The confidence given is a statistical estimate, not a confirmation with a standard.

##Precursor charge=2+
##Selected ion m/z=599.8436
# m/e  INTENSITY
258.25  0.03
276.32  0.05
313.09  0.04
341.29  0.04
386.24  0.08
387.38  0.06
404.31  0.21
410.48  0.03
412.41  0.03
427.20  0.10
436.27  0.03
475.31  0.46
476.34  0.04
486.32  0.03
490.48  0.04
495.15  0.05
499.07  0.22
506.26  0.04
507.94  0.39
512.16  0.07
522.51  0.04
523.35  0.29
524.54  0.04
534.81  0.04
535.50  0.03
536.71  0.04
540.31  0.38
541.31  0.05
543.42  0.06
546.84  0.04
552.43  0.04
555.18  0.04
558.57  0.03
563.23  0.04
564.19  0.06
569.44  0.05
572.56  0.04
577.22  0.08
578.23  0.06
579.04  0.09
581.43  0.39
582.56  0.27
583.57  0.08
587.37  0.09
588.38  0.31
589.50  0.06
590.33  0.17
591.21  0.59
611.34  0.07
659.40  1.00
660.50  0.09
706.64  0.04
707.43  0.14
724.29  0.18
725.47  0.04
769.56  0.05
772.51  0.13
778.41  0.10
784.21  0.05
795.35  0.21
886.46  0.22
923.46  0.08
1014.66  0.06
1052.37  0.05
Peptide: IAQNIALAQEK
Estimated confidence: firm
Mods: none
Molecular formula: C52H91N15O17
Calculated mass: 1197.6717 Da
Precursor error: +0.8 ppm
Share of listed intensity explained: 67%
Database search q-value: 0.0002
Neutral mass: 1197.673 Da
Labelled peaks: 276.32 (y2) | 313.09 (b3) | 386.24 (y3-H2O) | 404.31 (y3) | 427.20 (b4) | 475.31 (y4) | 476.34 (y4 iso1) | 507.94 (y9²⁺) | 523.35 (b5-NH3) | 524.54 (b5-NH3 iso1) | 540.31 (b5) | 541.31 (b5 iso1) | 588.38 (y5) | 589.50 (y5 iso1) | 591.21 (prec-H2O²⁺) | 611.34 (b6) | 659.40 (y6) | 660.50 (y6 iso1) | 707.43 (b7-NH3) | 724.29 (b7) | 725.47 (b7 iso1) | 772.51 (y7) | 778.41 (b8-NH3) | 795.35 (b8) | 886.46 (y8) | 923.46 (b9) | 1014.66 (y9)

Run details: Organisms in this study: Bathymodiolus thermophilus and Bathymodiolus azoricus. Recorded for this sample: material: gill tissue. Digest: trypsin. Fragment m/z values are accurate only to about 0.5.